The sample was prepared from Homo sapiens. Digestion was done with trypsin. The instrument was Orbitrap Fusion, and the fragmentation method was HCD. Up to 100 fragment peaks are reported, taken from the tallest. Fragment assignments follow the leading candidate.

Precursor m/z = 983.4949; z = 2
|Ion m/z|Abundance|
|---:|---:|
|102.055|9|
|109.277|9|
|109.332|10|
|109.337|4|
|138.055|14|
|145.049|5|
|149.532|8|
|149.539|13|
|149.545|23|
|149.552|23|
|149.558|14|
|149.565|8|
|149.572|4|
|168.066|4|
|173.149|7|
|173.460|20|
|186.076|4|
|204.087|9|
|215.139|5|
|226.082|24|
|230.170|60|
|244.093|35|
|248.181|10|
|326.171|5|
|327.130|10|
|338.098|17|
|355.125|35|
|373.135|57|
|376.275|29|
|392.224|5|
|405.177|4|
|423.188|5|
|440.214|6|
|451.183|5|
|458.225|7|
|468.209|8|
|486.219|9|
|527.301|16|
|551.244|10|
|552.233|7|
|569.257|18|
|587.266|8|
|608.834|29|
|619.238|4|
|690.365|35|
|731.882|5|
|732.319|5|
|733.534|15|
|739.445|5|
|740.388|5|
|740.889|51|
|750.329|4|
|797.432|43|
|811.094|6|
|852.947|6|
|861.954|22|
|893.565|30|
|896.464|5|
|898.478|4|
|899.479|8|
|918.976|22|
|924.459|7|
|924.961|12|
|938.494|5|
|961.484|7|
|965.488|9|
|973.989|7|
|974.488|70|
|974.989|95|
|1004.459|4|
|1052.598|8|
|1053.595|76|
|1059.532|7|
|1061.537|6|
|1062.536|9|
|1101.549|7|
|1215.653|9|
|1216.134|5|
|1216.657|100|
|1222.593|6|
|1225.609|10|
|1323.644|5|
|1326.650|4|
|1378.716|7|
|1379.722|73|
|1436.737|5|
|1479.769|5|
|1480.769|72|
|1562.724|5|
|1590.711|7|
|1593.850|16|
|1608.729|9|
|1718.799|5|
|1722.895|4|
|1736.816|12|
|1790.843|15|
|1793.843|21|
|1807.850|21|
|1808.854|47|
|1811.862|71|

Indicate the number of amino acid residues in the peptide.
11 amino acid residues.

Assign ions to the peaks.
376.275: y1, 733.534: y2, 893.565: y3, 1053.595: y4, 1216.657: y5, 608.834: y5 2+, 1379.722: y6, 690.365: y6 2+, 1480.769: y7, 740.889: y7 2+, 1593.850: y8, 797.432: y8 2+, 1722.895: y9, 861.954: y9 2+, 918.976: y10 2+, 244.093: b2, 373.135: b3, 486.219: b4, 587.266: b5, 750.329: b6, 1590.711: b10, 731.882: y7-H2O 2+, 852.947: y9-H2O 2+, 226.082: b2-H2O, 355.125: b3-H2O, 468.209: b4-H2O, 569.257: b5-H2O, 732.319: b6-H2O, 102.055: a1, 458.225: a4, 1562.724: a10, 974.488: parent-H2O 2+, 974.989: parent-NH3 2+, 215.139: internal LT, 230.170: whole tag

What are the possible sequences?
#1 ENELTYYC(+57.02)C(+57.02)K(+229.16)K(+229.16) - very high

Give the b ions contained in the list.
b2, b3, b4, b5, b6 and b10.

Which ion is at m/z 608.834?
The peak at m/z 608.834 is y5 2+: the last 5 residues (YCCKK), charge 2+.

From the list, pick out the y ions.
y1, y2, y3, y4, y5, y6, y7, y8, y9 and y10.